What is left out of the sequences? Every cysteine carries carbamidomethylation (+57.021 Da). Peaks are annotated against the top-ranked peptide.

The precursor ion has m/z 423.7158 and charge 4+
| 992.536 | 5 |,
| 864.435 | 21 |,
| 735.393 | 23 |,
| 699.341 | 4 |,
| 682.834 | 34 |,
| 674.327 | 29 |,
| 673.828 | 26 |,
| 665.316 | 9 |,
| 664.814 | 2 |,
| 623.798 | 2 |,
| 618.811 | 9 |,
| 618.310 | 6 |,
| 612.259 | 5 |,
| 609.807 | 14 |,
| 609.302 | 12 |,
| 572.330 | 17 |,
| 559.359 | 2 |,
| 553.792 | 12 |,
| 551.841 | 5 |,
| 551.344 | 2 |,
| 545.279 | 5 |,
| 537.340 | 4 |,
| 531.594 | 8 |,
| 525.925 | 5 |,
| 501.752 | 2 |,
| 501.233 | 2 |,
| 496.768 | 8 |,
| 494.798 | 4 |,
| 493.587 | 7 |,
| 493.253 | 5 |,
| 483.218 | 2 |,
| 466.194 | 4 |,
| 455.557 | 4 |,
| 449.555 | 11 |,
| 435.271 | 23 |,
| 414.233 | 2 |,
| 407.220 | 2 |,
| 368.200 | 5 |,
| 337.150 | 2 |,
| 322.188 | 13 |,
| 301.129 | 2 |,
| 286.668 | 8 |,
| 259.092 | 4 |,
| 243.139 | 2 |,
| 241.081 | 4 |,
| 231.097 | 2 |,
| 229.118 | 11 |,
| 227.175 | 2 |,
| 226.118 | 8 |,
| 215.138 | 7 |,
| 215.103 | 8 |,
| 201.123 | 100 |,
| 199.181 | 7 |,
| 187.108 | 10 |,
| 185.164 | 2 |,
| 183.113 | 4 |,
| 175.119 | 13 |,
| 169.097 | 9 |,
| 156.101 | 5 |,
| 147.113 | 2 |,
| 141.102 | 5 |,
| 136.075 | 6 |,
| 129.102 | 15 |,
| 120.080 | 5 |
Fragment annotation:
ion	m/z
y1	175.12
y2	322.19
y3	435.27
y4	572.33
y4++	286.67
y5	735.39
y5++	368.20
y6	864.44
y7	992.54
y7++	496.77
y8++	553.79
y9++	618.31
y10++	682.83
y10+++	455.56
y11+++	493.25
y12+++	531.59
b2	215.10
y8-NH3++	545.28
y9-H2O++	609.30
y10-H2O++	673.83
y10-NH3++	674.33
a2	187.11
int. DI-CO	201.12
int. DI	229.12
int. EE-CO	231.10
int. EE-H2O	241.08
int. EE	259.09
int. YH	301.13
int. EENK	501.23
immonium F	120.08
immonium Y	136.08
y11+++ iso1	493.59
y9-H2O++ iso1	609.81
y9++ iso1	618.81
Candidate peptides:
- VDIEENKEYHLFR [0.99]
Precursor mass error: +1.5 ppm | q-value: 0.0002 | Precursor neutral mass: 1690.834 Da | Order taken from the database: none

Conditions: Digestion enzyme: trypsin. Instrument used: Q Exactive Plus.